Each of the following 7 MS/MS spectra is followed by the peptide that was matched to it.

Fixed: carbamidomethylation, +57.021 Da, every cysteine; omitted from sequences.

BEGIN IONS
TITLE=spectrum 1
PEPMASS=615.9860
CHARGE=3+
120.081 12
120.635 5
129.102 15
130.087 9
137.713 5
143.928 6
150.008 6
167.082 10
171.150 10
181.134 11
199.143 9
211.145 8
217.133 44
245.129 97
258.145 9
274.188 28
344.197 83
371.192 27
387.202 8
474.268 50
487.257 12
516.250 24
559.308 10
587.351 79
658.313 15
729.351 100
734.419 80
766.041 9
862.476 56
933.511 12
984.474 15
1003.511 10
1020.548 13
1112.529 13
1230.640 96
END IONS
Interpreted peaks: Imm-F = 120.08, y2+ = 274.19, y4+ = 474.27, y10++ = 559.31, y5+ = 587.35, b8+ = 658.31, b9+ = 729.35, y6+ = 734.42, y7+ = 862.48, y8+ = 933.51, b12+ = 984.47, y9-NH3+ = 1003.51, y9+ = 1020.55, b13+ = 1112.53
Assignment: KTDAGAGGAPSAQFLAEVR, high, 99%
Formula: C79H128N24O27
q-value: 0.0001
Protein match: Protein ERGIC-53 (LOC113500159, A0A7E5W8Y5)
Protein's organism: Trichoplusia ni

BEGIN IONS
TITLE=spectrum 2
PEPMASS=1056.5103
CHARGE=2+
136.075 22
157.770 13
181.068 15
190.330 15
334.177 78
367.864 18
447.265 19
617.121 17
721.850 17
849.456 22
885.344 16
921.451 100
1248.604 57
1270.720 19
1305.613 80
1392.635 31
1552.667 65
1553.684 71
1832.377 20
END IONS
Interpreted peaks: Imm-Y = 136.08, b3+ = 334.18, b4+ = 447.27, y7+ = 921.45, y10+ = 1248.60, y11+ = 1305.61, y12+ = 1392.64, y13+ = 1552.67
Assignment: GLYLICSGPTEPEMFELR, fairly high, 90%
Formula: C94H146N22O29S2
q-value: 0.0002

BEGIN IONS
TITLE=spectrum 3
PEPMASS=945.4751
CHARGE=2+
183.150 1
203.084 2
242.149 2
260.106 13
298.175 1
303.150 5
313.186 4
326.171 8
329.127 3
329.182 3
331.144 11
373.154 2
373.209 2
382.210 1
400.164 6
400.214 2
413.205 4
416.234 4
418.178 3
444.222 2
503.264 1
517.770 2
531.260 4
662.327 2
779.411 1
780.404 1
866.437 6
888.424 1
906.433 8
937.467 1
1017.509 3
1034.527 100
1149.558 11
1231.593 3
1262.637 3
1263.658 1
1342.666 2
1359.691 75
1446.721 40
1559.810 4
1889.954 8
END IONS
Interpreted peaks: b2+ = 203.08, internal GAL = 242.15, b3+ = 260.11, internal LSP = 298.18, a4+ = 303.15, internal PLD = 326.17, internal GALS = 329.18, b4+ = 331.14, y3+ = 373.21, internal SPLD = 413.21, a5+ = 416.23, b5+ = 444.22, a6+ = 503.26, y9++ = 517.77, b6+ = 531.26, internal PASYSR = 662.33, y6+ = 779.41, y14++ = 780.40, y7+ = 866.44, y8+ = 937.47, y9-NH3+ = 1017.51, y9+ = 1034.53, y10+ = 1149.56, y11+ = 1262.64, y12-NH3+ = 1342.67, y12+ = 1359.69, y13+ = 1446.72, y14+ = 1559.81, p+ = 1889.95
Assignment: AMGALSPLDPASYSRPEK, high, 99%
Formula: C82H132N22O27S
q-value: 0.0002
Protein match: Leukotriene A-4 hydrolase isoform X1 (LOC113504874, A0A7E5WQX7)
Protein's organism: Trichoplusia ni

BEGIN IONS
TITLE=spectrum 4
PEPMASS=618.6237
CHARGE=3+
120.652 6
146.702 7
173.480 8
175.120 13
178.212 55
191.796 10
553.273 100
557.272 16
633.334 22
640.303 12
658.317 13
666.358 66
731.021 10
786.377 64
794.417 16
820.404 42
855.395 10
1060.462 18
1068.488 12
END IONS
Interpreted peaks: y1+ = 175.12, y4+ = 553.27, b5+ = 557.27, b6-H2O+ = 640.30, b6+ = 658.32, y5+ = 666.36, b7+ = 786.38, y6+ = 794.42, y8+ = 1068.49
Assignment: VRGDETQCNQLSQYR, high, 99%
Formula: C74H120N26O28S
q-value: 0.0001
Protein match: Uncharacterized protein LOC113497022 (LOC113497022, A0A7E5VV90)
Protein's organism: Trichoplusia ni

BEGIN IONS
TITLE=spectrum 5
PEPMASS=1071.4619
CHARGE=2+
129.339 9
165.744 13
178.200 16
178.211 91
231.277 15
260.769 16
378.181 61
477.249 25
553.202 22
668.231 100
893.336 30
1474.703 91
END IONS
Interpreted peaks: y3+ = 378.18, y4+ = 477.25, b5+ = 553.20, b6+ = 668.23, b8+ = 893.34, y12+ = 1474.70
Assignment: DDANHDPQWSEEQIVCAK, fairly high, 90%
Formula: C89H132N26O34S
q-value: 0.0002
Protein match: Multifunctional protein ADE2 (LOC113494584, A0A7E5VKG6)
Protein's organism: Trichoplusia ni

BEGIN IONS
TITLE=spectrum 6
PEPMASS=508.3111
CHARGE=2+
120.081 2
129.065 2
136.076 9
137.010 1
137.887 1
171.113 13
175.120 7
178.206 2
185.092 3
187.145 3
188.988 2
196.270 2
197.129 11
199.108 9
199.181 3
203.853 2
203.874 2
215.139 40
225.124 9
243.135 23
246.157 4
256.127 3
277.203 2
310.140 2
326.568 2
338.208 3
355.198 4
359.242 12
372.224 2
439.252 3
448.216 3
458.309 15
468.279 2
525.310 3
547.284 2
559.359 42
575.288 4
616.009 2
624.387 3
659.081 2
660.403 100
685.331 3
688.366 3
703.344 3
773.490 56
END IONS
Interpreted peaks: y1+ = 175.12, a2+ = 215.14, b2-H2O+ = 225.12, b2+ = 243.14, y2+ = 246.16, b3-H2O+ = 338.21, y3+ = 359.24, b4-H2O+ = 439.25, y4+ = 458.31, y5+ = 559.36, y6+ = 660.40, y7+ = 773.49
Assignment: ELITTVLAR, high, 99%
Formula: C45H82N12O14
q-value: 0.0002

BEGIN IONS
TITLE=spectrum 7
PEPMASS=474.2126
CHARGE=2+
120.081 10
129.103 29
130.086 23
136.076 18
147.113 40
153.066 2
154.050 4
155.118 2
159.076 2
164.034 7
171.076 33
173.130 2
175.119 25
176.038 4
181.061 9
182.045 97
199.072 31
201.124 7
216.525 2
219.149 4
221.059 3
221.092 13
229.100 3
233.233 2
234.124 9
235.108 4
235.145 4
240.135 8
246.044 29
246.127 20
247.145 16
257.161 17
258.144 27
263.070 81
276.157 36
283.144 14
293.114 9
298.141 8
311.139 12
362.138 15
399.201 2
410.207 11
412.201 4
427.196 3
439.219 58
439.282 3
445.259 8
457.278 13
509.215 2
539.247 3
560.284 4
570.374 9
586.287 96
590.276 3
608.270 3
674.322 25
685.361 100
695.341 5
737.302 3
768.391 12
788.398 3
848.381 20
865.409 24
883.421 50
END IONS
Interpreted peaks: Imm-F = 120.08, y1-H2O+ = 129.10, y1-NH3+ = 130.09, Imm-Y = 136.08, y1+ = 147.11, b2-CH4SO+ = 199.07, internal VF-CO = 219.15, internal VF = 247.15, y2-H2O+ = 258.14, b2+ = 263.07, y2+ = 276.16, internal FY-CO = 283.14, internal YE = 293.11, b3-CH4SO+ = 298.14, internal FY = 311.14, b3+ = 362.14, internal VFY = 410.21, y3+ = 439.22, internal VFYE = 539.25, y4+ = 586.29, b5-CH4SO+ = 608.27, y5+ = 685.36, y6-CH4SO+ = 768.39
Assignment: DM[Oxidation]VFYEK, high, 99%
Formula: C43H62N8O14S
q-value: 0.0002

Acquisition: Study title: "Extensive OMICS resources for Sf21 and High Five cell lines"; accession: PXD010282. Species listed for the study: Spodoptera frugiperda and Trichoplusia ni. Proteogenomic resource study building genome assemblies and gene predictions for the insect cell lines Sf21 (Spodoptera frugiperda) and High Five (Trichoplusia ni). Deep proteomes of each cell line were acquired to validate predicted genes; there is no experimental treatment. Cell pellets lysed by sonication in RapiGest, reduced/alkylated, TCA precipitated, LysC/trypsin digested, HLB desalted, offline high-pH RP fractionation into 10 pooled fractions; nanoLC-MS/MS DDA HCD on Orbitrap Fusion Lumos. The protease used was trypsin. Where isotope peaks gave a fragment's charge, it was converted to its singly charged m/z.